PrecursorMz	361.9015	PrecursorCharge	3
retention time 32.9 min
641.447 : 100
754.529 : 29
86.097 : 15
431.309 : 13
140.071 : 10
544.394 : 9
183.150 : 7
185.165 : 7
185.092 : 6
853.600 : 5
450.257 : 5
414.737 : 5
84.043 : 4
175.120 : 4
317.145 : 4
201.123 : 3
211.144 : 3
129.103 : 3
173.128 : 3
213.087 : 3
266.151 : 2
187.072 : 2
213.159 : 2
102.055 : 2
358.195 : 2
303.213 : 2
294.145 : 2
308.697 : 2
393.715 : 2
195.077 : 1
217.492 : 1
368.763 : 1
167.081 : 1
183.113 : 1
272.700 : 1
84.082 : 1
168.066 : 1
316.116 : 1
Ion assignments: 84.043 imm(E-H2O); 84.082 imm(K-NH3); 86.097 imm(L/I); 102.055 a1; 173.128 TV-CO internal; 175.120 y1; 183.113 TV-H2O internal; 183.150 LP-CO internal; 185.165 VL-CO internal; 201.123 TV internal; 211.144 LP internal; 213.087 b2-H2O; 213.159 VL internal; 272.700 y4++; 303.213 y2; 431.309 y3; 544.394 y4; 641.447 y5; 754.529 y6; 853.600 y7
Best match: ETVLPIKKR
Estimated confidence: firm
Other contenders: none
Matched intensity: 81%; Cleavages seen: 7 of 8; Protein: Methyl-CpG-binding protein 2 (MECP2, P51608); Neutral mass: 1082.683 Da

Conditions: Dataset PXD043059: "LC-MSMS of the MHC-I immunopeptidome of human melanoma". Sample: Homo sapiens. Conditions of this sample: extract: MHC class I immunoprecipitated peptides. Sample preparation did not include digestion with a protease. Instrument = orbitrap.